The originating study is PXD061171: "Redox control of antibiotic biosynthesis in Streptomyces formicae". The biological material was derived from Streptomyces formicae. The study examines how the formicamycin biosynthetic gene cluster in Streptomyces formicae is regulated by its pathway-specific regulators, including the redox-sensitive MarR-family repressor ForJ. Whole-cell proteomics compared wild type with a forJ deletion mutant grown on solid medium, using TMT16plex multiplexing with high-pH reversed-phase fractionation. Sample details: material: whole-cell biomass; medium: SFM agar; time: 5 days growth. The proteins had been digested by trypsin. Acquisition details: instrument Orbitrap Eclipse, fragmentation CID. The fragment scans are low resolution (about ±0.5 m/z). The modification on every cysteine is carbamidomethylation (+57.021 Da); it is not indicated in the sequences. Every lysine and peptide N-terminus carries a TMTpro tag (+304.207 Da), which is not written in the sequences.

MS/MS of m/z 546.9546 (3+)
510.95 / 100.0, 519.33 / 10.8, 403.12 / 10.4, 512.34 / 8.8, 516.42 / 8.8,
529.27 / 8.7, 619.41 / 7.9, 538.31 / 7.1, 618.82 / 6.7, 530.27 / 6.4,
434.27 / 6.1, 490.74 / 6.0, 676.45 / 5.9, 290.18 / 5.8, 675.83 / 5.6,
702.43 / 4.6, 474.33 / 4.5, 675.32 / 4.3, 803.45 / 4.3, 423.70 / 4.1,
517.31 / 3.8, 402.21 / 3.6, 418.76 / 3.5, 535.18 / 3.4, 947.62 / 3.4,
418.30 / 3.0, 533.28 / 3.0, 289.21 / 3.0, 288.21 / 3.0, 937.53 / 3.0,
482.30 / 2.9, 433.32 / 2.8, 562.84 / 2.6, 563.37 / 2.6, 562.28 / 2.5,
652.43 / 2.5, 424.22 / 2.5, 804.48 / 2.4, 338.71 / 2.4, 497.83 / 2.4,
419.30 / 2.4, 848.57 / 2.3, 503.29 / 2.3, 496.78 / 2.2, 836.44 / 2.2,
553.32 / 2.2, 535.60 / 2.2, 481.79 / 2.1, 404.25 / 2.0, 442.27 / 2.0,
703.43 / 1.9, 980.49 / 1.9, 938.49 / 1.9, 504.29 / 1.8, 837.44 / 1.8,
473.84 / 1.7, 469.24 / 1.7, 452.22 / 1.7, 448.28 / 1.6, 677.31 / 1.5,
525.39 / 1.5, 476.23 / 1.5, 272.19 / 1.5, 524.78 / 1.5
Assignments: 290.18 is y2 +DR | 403.12 is y3 +L | 516.42 is y4 +I | 702.43 is y5 +W | 803.45 is y6 +T | 402.21 is y6²⁺ | 482.30 is y7²⁺ +C | 434.27 is b1 +E | 563.37 is b2 +E | 676.45 is b3 +L | 836.44 is b4 +C | 937.53 is b5 +T | 562.28 is b6²⁺ +W | 618.82 is b7²⁺ +I | 404.25 is y3 isotope | 517.31 is y4 isotope | 677.31 is b3 isotope | 703.43 is y5 isotope | 804.48 is y6 isotope | 938.49 is b5 isotope
Possible peptides:
1. EELCTWILDR [confident]
Elemental formula: C66[13C]7H116N16[15N]2O22S
Theoretical neutral mass: 1637.8408 Da
Share of listed intensity explained: 25%
Bonds covered: 8 of 9
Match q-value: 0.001
Protein: DUF676 domain-containing protein (KY5_3666, A0A291QB45)
Protein positions: 402-411
Observed mass: 1637.842 Da
Specificity: one end was not made by the enzyme